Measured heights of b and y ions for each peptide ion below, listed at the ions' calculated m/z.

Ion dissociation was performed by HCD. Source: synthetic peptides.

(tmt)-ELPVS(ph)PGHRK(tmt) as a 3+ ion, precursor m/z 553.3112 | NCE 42
266.692;4 y2^2
335.222;8 y3^2
359.213;66 b1
363.732;3 y4^2
376.276;28 y1
412.259;100 y5^2
472.297;62 b2
532.377;1 y2
569.350;8 b3
668.418;9 b4
726.457;1 y4
823.510;2 y5

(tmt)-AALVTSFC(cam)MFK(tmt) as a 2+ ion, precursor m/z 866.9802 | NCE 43
301.207;59 b1
372.244;100 b2
376.276;31 y1
485.328;68 b3
523.344;16 y2
584.397;25 b4
654.385;7 y3
685.445;8 b5
772.477;5 b6
814.415;6 y4
919.545;1 b7
961.484;3 y5
1048.516;3 y6
1079.576;2 b8
1149.563;3 y7

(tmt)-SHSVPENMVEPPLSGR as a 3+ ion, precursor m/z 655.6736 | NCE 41
175.119;16 y1
227.634;6 b2^2
232.140;3 y2
265.158;6 y5^2
271.150;12 b3^2
313.685;6 y6^2
317.202;10 b1
319.172;7 y3
320.684;5 b4^2
369.211;1 b5^2
432.257;6 y4
433.732;6 b6^2
454.261;26 b2
490.754;11 b7^2
529.309;23 y5
541.293;68 b3
556.274;3 b8^2
626.362;100 y6
640.362;69 b4
718.856;4 b11^2
755.405;16 y7
854.473;12 y8
866.457;5 b6
980.500;6 b7
985.514;4 y9
1099.556;5 y10
1111.540;2 b8
1210.609;1 b9
1228.599;2 y11
1325.652;2 y12

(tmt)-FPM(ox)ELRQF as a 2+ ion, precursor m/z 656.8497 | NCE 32
294.145;10 y2
377.239;100 b1
468.734;5 y7^2
510.281;24 b6^2
563.330;57 y4
574.310;10 b7^2
750.369;24 b4
863.453;5 b5
936.461;33 y7
1019.555;10 b6

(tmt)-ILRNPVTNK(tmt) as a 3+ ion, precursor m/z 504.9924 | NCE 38
306.723;43 b3^2
343.254;15 b1
363.745;32 b4^2
376.276;49 y1
394.247;5 y5^2
412.271;10 b5^2
456.338;13 b2
461.805;15 b6^2
490.319;47 y2
512.329;8 b7^2
529.319;5 y7^2
569.351;8 b8^2
585.861;10 y8^2
591.366;100 y3
612.439;4 b3
690.435;11 y4
787.488;34 y5
901.530;6 y6

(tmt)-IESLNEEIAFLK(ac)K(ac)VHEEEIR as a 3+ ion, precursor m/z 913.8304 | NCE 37
175.119;27 y1
288.203;44 y2
343.254;22 b1
406.698;18 y6^2
417.246;15 y3
456.233;3 y7^2
472.297;23 b2
546.288;22 y4
559.329;29 b3
626.338;9 y9^2
672.413;47 b4
675.331;31 y5
682.880;6 y10^2
786.456;44 b5
791.933;3 y12^2
812.390;63 y6
911.458;51 y7
915.017;29 b13^2
915.498;45 b6
1044.541;100 b7
1081.564;38 y8
1157.625;23 b8
1228.662;28 b9
1251.669;36 y9
1364.753;18 y10
1375.731;10 b10
1488.815;7 b11
1511.822;15 y11
1582.859;10 y12

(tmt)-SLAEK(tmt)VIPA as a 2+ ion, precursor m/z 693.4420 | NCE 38
187.108;17 y2
300.192;2 y3
317.202;7 b1
430.286;5 b2
494.316;37 b5^2
501.323;4 b3
535.345;1 y8^2
543.850;100 b6^2
600.392;88 b7^2
630.366;7 b4
648.918;1 b8^2
756.518;2 y5
885.561;1 y6
956.598;2 y7
987.624;4 b5
1086.692;4 b6
1199.776;3 b7

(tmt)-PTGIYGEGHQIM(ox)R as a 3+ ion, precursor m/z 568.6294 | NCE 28
175.119;25 y1
350.682;25 y5^2
379.192;50 y6^2
485.292;25 b3
563.297;100 y4
571.296;25 b9^2
598.376;75 b4
635.325;25 b10^2

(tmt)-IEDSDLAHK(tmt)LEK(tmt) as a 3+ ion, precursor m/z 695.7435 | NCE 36
343.254;31 b1
376.276;56 y1
472.297;25 b2
488.334;39 y4^2
505.318;44 y2
556.863;53 y5^2
587.324;69 b3
592.382;25 y6^2
618.402;58 y3
648.924;83 y7^2
706.437;6 y8^2
734.414;47 b9^2
749.953;61 y9^2
789.383;100 b5
790.956;14 b10^2
807.467;19 y10^2
855.477;22 b11^2
871.988;36 y11^2
902.467;33 b6
973.504;53 b7
975.660;19 y4
1110.563;19 b8
1112.719;11 y5
1183.756;3 y6